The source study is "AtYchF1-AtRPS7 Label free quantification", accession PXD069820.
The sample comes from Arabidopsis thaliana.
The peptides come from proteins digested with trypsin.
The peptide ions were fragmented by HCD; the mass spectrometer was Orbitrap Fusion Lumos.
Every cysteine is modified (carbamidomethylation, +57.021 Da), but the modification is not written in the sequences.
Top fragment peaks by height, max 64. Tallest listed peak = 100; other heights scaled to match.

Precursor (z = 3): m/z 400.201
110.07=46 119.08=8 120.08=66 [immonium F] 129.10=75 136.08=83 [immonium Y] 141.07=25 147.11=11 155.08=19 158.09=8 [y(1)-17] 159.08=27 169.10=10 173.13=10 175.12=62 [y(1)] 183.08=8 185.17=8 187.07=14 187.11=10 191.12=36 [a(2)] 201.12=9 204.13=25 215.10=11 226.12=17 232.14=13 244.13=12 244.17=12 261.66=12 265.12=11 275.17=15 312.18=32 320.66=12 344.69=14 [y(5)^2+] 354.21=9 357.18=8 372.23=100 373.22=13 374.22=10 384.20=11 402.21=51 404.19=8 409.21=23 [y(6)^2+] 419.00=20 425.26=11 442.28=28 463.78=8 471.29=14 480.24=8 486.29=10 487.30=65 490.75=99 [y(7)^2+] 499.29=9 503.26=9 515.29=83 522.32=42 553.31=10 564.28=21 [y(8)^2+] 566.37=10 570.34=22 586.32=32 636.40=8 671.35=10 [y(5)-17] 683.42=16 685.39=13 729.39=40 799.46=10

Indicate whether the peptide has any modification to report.
Modifications to report: none.

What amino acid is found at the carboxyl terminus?
Arginine, i.e. R.

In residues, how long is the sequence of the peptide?
Number of residues: 9.

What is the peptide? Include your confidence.
AFYEEEVRR
P(correct): 0.99
Probable co-eluting peptide: RTGSIVDVPAGK, charge 3, m/z 400.56; its peaks: 147.11 [y(1)], 204.13 [y(2)], 275.17 [y(3)], 372.23 [y(4)], 402.21 [b(4)], 471.29 [y(5)], 515.29 [b(5)], 586.32 [y(6)], 685.39 [y(7)], 729.39 [b(7)]